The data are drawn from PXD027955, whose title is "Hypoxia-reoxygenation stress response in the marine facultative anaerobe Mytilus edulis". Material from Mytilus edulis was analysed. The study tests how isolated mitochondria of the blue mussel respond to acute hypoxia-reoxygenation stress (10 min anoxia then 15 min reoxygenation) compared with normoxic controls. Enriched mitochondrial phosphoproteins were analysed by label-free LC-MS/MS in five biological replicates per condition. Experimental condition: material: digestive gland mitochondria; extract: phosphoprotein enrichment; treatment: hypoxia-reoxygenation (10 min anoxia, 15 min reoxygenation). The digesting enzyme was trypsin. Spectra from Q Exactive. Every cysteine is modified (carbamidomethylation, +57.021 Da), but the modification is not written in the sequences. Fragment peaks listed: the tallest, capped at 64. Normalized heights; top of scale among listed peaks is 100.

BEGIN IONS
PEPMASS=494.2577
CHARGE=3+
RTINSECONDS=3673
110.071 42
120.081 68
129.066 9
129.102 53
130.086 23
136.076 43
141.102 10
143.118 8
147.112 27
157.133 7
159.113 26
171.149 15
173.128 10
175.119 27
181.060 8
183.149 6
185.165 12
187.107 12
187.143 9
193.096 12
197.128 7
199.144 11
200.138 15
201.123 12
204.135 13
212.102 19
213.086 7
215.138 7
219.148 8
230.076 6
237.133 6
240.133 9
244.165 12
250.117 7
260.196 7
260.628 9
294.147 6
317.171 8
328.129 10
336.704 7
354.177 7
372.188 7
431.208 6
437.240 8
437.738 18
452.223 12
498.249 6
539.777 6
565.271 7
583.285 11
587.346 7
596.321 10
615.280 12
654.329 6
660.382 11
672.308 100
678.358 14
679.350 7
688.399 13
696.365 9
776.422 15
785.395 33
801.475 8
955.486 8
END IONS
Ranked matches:
1. EKNPNILGYNYR 99%
Formula: C66H101N19O20
Theoretical neutral mass: 1479.7470 Da
Precursor error: +2.9 ppm
Explained intensity: 32%
Bonds covered: 7 of 11
Protein match: SNX8 (MEDL_64588, A0A8S3VHE9)
Organism: Mytilus edulis
Observed mass: 1479.751 Da
Order not fixed by the main ion series: E1-N3, P4-N5, N10-Y11
Peak annotations:
* 175.119 = y1
* 452.223 = y3
* 615.280 = y4
* 672.308 = y5
* 785.395 = y6
* 372.188 = b3
* 583.285 = b5
* 696.365 = b6
* 498.249 = y8-NH3²⁺
* 240.133 = b2-H2O
* 354.177 = b3-H2O
* 565.271 = b5-H2O
* 678.358 = b6-H2O
* 679.350 = b6-NH3
* 136.076 = immonium Y